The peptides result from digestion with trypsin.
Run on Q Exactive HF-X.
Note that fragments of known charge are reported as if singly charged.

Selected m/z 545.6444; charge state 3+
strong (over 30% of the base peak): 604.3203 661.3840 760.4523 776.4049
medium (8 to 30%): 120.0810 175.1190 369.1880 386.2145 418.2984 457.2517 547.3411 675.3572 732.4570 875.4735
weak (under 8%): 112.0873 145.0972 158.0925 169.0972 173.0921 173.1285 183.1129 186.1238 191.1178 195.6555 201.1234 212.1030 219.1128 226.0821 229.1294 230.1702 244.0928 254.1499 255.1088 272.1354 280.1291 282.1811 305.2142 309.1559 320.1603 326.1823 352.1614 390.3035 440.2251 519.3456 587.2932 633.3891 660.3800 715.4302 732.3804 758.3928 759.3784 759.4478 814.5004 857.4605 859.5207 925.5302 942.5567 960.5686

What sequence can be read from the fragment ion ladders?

The precursor appears at m/z 545.6444 with charge 3+; its neutral mass is 1633.911 Da.

y series, C-terminal residue first, counted from water plus a proton (19.018):
y1 175.1190: +156.1012 = R
y3 386.2145: +211.0955 = possibly N + P (order not shown)
y4 457.2517: +71.0372 = A
y5 604.3203: +147.0686 = F
y6 675.3572: +71.0369 = A
y7 776.4049: +101.0477 = T
y8 875.4735: +99.0686 = V
Interval from the last y ion to the full peptide (MH+): 759.45 = a stretch that the mass alone does not identify

b fragments, read from the N-terminus, starting with one proton (1.007):
b1 418.2984: +417.2911 = L/I with the terminal +304.21
b2 547.3411: +129.0427 = E
b3 661.3840: +114.0429 = N
b4 760.4523: +99.0683 = V
b5 859.5207: +99.0684 = V
b6 960.5686: +101.0479 = T

That gives [TMTpro]-LENVVTAFA(211.0955 Da)R; these steps do not settle the rest. L = Leu or Ile.

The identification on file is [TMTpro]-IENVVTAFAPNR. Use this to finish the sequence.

- PN: calculated 211.096, observed 211.0955
Whole peptide: calculated 1633.911 Da, measured 1633.911.

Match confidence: near certain, 99%
Identified fragments: 112.09 = imm R-NH3, 120.08 = imm F, 145.10 = TA-CO internal, 158.09 = y1-NH3, 169.10 = AP internal, 173.09 = TA internal, 173.13 = VT-CO internal, 175.12 = y1, 183.11 = VT-H2O internal, 191.12 = AF-CO internal, 201.12 = VT internal, 212.10 = PN internal, 219.11 = AF internal, 226.08 = EN-H2O internal, 229.13 = y4^2, 244.09 = EN internal, 272.14 = y2-NH3, 305.21 = cleaved tag, 320.16 = TAF internal, 369.19 = y3-NH3, 386.21 = y3, 390.30 = a1, 418.30 = b1, 440.23 = y4-NH3, 457.25 = y4, 519.35 = a2, 547.34 = b2, 587.29 = y5-NH3, 604.32 = y5, 633.39 = a3, 661.38 = b3, 675.36 = y6, 732.46 = a4, 758.39 = y7-H2O, 759.38 = y7-NH3, 760.45 = b4, 776.40 = y7, 857.46 = y8-H2O, 859.52 = b5, 875.47 = y8, 942.56 = b6-H2O, 960.57 = b6